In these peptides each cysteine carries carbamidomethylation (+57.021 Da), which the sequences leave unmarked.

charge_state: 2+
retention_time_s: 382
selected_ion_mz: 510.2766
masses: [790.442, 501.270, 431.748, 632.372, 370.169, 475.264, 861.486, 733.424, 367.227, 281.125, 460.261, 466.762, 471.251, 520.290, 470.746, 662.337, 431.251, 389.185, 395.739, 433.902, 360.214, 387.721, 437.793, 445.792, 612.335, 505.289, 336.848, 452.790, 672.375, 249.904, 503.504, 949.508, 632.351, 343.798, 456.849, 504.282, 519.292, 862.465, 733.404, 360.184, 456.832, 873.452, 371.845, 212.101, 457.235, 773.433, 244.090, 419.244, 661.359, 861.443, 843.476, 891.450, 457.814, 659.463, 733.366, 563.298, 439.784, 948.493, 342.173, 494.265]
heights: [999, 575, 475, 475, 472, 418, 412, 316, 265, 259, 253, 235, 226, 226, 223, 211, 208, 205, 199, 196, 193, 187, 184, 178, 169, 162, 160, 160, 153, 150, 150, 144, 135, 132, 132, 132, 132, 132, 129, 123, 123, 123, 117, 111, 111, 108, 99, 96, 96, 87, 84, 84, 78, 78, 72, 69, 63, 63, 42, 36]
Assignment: ASAGTITRDK
Conf.: near certain, 99%
Elemental formula: C41H74N14O16 | Cleavages seen: 7 of 9 | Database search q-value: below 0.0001 | Species: Brucella abortus | Residues whose order the peaks leave open: T7-D9
Annotated peaks: 790.442: y7 | 501.270: b6 | 632.372: y5 | 370.169: b5-H2O | 861.486: y8 | 733.424: y6 | 431.251: y8^2+ | 519.292: y4 | 873.452: b9 | 212.101: b3-H2O | 773.433: y7-NH3 | 843.476: y8-H2O | 948.493: y9

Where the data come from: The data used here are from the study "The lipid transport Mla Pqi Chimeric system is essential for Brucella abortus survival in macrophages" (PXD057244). Sample species: Brucella abortus. Conditions of this sample: material: cell lysate; extract: Strep-tag affinity pull-down of MpcA (MagStrep XT beads). Proteolytic enzyme: trypsin. Tandem mass spectra were obtained on timsTOF Pro.